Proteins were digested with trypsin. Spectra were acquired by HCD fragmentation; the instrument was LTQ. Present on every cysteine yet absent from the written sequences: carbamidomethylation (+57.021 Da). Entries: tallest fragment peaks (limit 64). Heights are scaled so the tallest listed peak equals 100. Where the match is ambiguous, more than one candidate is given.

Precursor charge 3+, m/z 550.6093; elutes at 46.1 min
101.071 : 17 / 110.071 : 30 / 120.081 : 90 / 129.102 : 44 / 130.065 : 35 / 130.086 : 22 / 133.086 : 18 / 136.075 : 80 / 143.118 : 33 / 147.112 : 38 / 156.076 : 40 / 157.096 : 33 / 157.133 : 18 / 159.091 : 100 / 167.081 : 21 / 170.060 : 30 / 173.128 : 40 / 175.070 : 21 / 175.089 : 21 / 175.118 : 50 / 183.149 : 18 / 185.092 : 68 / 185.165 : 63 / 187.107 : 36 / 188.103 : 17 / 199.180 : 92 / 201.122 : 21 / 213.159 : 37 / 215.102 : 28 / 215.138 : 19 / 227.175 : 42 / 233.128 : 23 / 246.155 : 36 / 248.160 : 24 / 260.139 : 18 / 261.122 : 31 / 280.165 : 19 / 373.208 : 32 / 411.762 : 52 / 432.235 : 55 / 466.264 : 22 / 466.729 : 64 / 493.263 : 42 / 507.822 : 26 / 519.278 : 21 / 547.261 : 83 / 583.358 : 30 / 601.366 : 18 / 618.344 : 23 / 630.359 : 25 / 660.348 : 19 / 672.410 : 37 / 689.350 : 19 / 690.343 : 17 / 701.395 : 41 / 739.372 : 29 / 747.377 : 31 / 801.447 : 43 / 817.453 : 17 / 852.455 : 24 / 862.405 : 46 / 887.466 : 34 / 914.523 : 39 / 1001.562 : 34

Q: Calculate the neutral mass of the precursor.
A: From (m/z − 1.00728) × 3 we get 1648.806 Da.

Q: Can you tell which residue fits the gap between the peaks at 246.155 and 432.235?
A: The gap equals 186.080 and corresponds to tryptophan (W), which has a residue mass of 186.079.

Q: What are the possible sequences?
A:
* LVESPYVDSIDWAR: 99%

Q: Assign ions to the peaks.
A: [(159.091, "imm. W"), (547.261, "y4"), (136.075, "imm. Y"), (185.165, "a2"), (432.235, "y3"), (175.118, "y1"), (862.405, "y7"), (213.159, "b2"), (246.155, "y2"), (747.377, "y6"), (689.350, "b6"), (660.348, "y5")]

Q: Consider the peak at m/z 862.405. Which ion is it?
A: At m/z 862.405 the ion is y7, which denotes the last 7 residues (DSIDWAR), charge 1+.

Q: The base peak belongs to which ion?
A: At m/z 159.091 the ion is imm. W, which denotes the immonium ion of tryptophan.

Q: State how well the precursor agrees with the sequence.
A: Since the calculated m/z is 550.6105, the error works out to -2.2 ppm.